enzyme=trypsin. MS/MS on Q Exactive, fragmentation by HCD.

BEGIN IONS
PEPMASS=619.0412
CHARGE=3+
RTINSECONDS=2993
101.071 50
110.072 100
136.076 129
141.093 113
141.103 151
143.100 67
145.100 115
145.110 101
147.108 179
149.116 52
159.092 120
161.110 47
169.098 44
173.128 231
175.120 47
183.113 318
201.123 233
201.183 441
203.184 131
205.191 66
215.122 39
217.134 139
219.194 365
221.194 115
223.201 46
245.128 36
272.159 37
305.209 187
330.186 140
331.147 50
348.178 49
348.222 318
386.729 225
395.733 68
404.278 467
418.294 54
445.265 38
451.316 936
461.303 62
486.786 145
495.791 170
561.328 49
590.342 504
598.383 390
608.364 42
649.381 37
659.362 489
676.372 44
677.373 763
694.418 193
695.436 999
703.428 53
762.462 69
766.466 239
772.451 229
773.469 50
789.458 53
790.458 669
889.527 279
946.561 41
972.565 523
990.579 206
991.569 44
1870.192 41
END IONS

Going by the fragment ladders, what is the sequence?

The 3+ precursor ion, m/z 619.0412, has neutral mass 1854.102 Da.

y series, read from the C-terminus, beginning at water plus a proton (19.018):
y1 451.316: +432.298 = K(+304.21)
y2 598.383: +147.067 = F
y3 695.436: +97.053 = P
y4 766.466: +71.030 = A
Gap from the last y ion to MH+: 1088.64 = residues left unassigned

Series: b; read from: N-terminus; start: a proton (1.007):
b1 404.278: +403.271 = V with the terminal +304.21
b2 461.303: +57.025 = G
b3 590.342: +129.039 = E
b4 677.373: +87.031 = S
b5 790.458: +113.085 = L/I
b6 889.527: +99.069 = V
b7 990.579: +101.052 = T

Between the cleavages of b 990.579 and y 766.466, by the precursor mass: 99.07 = V

Answer: the peptide is [iTRAQ8plex]-VGESIVTVAPFK[iTRAQ8plex], with calculated mass 1854.108 Da. Note that the steps do not separate L from I.

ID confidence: 99%
Fragment matches: 695.436 = y_3, 451.316 = y_1, 677.373 = b_4, 790.458 = b_5, 972.565 = b_7-H2O, 590.342 = b_3, 659.362 = b_4-H2O, 404.278 = b_1, 598.383 = y_2, 183.113 = SI-H2O internal, 348.222 = y_3²⁺, 889.527 = b_6, 766.466 = y_4, 201.123 = SI internal, 173.128 = SI-CO internal, 772.451 = b_5-H2O, 990.579 = b_7, 305.209 = tag ion, 141.103 = AP-CO internal, 217.134 = PF-CO internal, 762.462 = a_5, 461.303 = b_2, 169.098 = AP internal, 649.381 = a_4, 272.159 = TVA internal, 245.128 = PF internal